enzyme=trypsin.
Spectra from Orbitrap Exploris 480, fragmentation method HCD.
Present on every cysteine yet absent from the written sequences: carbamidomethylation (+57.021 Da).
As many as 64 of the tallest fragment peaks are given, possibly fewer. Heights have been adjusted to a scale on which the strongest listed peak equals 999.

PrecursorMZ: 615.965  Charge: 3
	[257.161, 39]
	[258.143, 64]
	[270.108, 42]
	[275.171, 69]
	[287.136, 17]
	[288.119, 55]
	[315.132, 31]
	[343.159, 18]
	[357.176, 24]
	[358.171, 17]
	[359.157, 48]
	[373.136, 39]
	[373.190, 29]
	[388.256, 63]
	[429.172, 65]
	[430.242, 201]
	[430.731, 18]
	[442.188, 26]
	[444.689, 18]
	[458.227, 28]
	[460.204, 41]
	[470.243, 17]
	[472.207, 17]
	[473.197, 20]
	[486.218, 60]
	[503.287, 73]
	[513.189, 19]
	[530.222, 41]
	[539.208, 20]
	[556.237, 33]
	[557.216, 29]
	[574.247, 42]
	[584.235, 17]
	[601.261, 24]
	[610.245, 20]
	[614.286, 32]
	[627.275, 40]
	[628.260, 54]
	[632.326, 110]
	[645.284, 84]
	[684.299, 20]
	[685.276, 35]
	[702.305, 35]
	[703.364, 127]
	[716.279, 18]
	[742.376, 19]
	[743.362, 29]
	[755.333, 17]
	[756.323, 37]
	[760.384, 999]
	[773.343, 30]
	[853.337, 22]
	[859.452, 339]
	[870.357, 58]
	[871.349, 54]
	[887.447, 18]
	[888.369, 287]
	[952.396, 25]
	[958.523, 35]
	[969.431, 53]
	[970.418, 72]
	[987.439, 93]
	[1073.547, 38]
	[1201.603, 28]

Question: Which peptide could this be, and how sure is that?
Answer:
  ATDATNAGADVVGAEDLQK, probability 99%

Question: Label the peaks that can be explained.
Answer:
| m/z | ion |
|---|---|
| 257.161 | y2-H2O |
| 258.143 | y2-NH3 |
| 270.108 | b3-H2O |
| 275.171 | y2 |
| 287.136 | int. ATN |
| 288.119 | b3 |
| 315.132 | int. AGAD |
| 343.159 | int. GADV |
| 357.176 | int. DLQ |
| 358.171 | int. ATNA |
| 359.157 | b4 |
| 373.136 | int. GAED |
| 388.256 | y3 |
| 460.204 | b5 |
| 486.218 | int. EDLQ |
| 503.287 | y4 |
| 556.237 | b6-H2O |
| 557.216 | b6-NH3 |
| 574.247 | b6 |
| 627.275 | b7-H2O |
| 628.260 | b7-NH3 |
| 632.326 | y5 |
| 645.284 | b7 |
| 684.299 | b8-H2O |
| 685.276 | b8-NH3 |
| 702.305 | b8 |
| 703.364 | y6 |
| 742.376 | y7-H2O |
| 743.362 | y7-NH3 |
| 755.333 | b9-H2O |
| 756.323 | b9-NH3 |
| 760.384 | y7 |
| 773.343 | b9 |
| 859.452 | y8 |
| 870.357 | b10-H2O |
| 871.349 | b10-NH3 |
| 888.369 | b10 |
| 958.523 | y9 |
| 969.431 | b11-H2O |
| 970.418 | b11-NH3 |
| 987.439 | b11 |
| 1073.547 | y10 |
| 1201.603 | y12 |